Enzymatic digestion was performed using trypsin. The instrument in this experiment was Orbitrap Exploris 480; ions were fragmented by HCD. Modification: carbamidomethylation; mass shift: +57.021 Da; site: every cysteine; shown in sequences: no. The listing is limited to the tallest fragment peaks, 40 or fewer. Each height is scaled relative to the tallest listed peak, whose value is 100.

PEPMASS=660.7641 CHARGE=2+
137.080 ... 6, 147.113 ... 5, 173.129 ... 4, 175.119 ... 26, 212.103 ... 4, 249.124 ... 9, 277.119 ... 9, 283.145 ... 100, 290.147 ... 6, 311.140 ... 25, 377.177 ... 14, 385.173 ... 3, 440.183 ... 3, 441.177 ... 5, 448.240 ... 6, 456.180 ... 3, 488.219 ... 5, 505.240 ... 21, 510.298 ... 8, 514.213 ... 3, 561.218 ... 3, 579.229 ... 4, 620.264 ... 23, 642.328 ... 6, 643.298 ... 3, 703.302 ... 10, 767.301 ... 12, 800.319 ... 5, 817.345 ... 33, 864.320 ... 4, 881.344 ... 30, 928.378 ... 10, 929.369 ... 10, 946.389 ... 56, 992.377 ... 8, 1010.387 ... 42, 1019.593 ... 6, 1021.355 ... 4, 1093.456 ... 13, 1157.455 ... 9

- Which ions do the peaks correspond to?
  y1 175.12
int FE-CO 249.12
int FE 277.12
a2 283.15
y2 290.15
b2 311.14
y3 377.18
b3 440.18
y7 2+ 441.18
y4 505.24
y9 2+ 579.23
y5 620.26
y6-CH4SO 703.30
y6 767.30
y7-CH4SO 817.35
y7-NH3 864.32
y7 881.34
y8-CH4SO 946.39
y8-H2O 992.38
y8 1010.39
y9-CH4SO 1093.46
y9 1157.46

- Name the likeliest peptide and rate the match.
  YFENM[Oxidation]DQSDR
Confidence: very high